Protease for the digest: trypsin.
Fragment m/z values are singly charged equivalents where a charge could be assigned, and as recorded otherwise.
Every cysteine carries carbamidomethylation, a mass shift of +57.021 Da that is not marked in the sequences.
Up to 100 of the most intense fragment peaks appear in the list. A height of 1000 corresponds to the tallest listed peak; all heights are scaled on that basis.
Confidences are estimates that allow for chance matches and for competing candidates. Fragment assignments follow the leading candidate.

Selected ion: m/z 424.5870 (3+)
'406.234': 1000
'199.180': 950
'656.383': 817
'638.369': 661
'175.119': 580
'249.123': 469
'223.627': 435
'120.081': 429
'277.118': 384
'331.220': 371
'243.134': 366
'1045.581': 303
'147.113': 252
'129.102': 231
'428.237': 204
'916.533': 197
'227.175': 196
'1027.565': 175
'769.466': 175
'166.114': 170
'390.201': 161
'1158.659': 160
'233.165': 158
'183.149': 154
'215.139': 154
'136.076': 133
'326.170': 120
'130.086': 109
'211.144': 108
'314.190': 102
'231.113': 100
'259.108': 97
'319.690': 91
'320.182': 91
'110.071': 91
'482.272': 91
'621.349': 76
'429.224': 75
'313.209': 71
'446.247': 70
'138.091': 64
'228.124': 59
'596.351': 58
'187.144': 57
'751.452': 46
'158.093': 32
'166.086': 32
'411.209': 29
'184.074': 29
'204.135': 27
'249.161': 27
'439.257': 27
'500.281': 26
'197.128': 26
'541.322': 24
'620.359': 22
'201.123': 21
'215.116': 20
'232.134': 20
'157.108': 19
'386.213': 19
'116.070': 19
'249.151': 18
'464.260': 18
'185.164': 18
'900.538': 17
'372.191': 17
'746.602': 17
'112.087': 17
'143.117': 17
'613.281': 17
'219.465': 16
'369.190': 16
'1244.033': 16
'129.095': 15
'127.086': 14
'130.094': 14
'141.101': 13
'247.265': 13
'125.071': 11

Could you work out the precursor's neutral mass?
Subtract 1.00728 from the m/z and multiply the result by 3: 1270.739 Da.

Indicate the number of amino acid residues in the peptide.
Length: 10 residues.

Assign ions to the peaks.
y1 = 175.119 | y2 = 331.220 | y2++ = 166.114 | y3 = 446.247 | y3++ = 223.627 | y5 = 656.383 | y6 = 769.466 | y7 = 916.533 | y8 = 1045.581 | y9 = 1158.659 | b2 = 227.175 | y1-H2O = 157.108 | y1-NH3 = 158.093 | y2-H2O = 313.209 | y2-NH3 = 314.190 | y3-H2O = 428.237 | y3-NH3 = 429.224 | y3-NH3++ = 215.116 | y4-H2O = 541.322 | y5-NH3++ = 320.182 | y8-H2O = 1027.565 | a2 = 199.180 | LP-CO internal = 183.149 | LP internal = 211.144 | LE-CO internal = 215.139 | LE internal = 243.134 | EF-CO internal = 249.123 | EF-H2O internal = 259.108 | EF internal = 277.118 | PLN[+0.9840] internal = 326.170 | LEF-H2O internal = 372.191 | LEF internal = 390.201 | LPLN[+0.9840] internal = 439.257 | PLN[+0.9840]R internal = 482.272 | imm R-NH3 = 112.087 | imm F = 120.081

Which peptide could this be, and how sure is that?
LLEFLPLN[+0.9840]RR
Confidence: 99%
Other possibilities: none found